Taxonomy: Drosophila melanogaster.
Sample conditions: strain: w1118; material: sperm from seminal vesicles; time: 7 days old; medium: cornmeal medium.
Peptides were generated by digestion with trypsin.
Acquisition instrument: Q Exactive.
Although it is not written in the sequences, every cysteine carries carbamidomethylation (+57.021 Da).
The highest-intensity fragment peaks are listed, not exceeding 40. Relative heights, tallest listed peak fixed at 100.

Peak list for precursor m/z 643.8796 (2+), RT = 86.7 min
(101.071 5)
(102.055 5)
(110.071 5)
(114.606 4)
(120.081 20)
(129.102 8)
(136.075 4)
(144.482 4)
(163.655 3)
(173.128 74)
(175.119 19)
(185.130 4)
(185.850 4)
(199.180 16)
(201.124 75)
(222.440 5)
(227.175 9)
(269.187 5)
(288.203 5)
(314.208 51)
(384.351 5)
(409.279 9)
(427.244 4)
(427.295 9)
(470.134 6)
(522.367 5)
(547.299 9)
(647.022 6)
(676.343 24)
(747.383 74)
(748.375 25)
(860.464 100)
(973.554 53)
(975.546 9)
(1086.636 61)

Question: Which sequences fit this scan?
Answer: TVLLLAEQMLR (99%)

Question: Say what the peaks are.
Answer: y(7) at 860.46, b(2) at 201.12, y(6) at 747.38, a(2) at 173.13, y(9) at 1086.64, y(8) at 973.55, b(3) at 314.21, y(5) at 676.34, y(1) at 175.12, internal LL-CO at 199.18, internal LL at 227.18, b(4)-H2O at 409.28, b(4) at 427.30, y(4) at 547.30, b(5)-H2O at 522.37, E immonium at 102.06, y(2) at 288.20, Q immonium at 101.07, internal LA at 185.13